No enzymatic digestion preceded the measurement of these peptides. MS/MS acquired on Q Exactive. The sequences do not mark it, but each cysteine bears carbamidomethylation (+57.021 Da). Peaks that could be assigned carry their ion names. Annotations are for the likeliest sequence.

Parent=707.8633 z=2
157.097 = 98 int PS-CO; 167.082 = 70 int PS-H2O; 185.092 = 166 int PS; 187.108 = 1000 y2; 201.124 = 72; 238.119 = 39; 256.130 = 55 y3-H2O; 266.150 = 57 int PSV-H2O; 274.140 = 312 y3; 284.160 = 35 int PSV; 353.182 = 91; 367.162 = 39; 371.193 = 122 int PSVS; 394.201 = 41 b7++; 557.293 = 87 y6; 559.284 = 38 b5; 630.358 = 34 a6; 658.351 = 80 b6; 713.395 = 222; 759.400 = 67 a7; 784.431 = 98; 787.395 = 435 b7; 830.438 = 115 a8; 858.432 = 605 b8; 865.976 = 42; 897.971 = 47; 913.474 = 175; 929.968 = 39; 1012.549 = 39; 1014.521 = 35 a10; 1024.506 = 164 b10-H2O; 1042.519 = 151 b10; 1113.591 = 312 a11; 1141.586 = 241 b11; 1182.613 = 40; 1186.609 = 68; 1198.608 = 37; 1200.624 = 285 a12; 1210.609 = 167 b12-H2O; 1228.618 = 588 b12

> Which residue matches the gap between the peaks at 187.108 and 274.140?
That is a gap of 87.032, so it matches serine (S) (residue mass 87.032).

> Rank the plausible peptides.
{"REVSSVEAPSVSPA": "99%"}

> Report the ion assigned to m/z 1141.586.
The peak at m/z 1141.586 is b11: the first 11 residues (REVSSVEAPSV), charge 1+.

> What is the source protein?
Low-density lipoprotein receptor-related protein 12 (Lrp12, Q8BUJ9, Mus musculus), residues 708 to 721.

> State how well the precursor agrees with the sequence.
Calculation gives m/z 707.8623, hence an error of +1.5 ppm.

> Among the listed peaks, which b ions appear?
b5, b6, b7, b8, b10, b11 and b12.